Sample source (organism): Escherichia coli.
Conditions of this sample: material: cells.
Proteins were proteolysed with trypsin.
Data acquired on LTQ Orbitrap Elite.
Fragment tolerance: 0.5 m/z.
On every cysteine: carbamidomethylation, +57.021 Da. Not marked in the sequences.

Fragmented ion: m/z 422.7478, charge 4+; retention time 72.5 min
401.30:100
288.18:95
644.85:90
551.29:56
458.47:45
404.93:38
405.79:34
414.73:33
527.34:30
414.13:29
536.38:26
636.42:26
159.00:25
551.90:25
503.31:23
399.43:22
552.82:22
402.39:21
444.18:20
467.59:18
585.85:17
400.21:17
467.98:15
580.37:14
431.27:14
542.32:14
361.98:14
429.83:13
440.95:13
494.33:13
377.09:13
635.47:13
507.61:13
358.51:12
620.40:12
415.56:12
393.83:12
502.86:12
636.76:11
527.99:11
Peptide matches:
#1 KPFYVGKPSPWIIR, 90%
Mods: none
Formula: C84H126N20O17
Precursor mass error: +0.7 ppm
Matched intensity: 36%
Backbone bonds with an ion: 6 of 13
Organism: Escherichia coli
Observed mass: 1686.962 Da
Order not fixed by the main ion series: K1-Y4, G6-S9, I13-R14
Annotated peaks:
401.30:100 <y3>
288.18:95 <y2>
644.85:90 <unknown>
551.29:56 <b10^2+>
458.47:45 <unknown>
404.93:38 <unknown>
405.79:34 <unknown>
414.73:33 <unknown>
527.34:30 <y9^2+>
414.13:29 <unknown>
536.38:26 <b4>
636.42:26 <unknown>
159.00:25 <W immonium>
551.90:25 <unknown>
503.31:23 <unknown>
399.43:22 <unknown>
552.82:22 <unknown>
402.39:21 <y3 13C>
444.18:20 <unknown>
467.59:18 <unknown>
585.85:17 <unknown>
400.21:17 <unknown>
467.98:15 <unknown>
580.37:14 <unknown>
431.27:14 <unknown>
542.32:14 <unknown>
361.98:14 <unknown>
429.83:13 <unknown>
440.95:13 <unknown>
494.33:13 <unknown>
377.09:13 <unknown>
635.47:13 <b5 or b11-18^2+>
507.61:13 <unknown>
358.51:12 <unknown>
620.40:12 <unknown>
415.56:12 <unknown>
393.83:12 <unknown>
502.86:12 <b9^2+>
636.76:11 <unknown>
527.99:11 <unknown>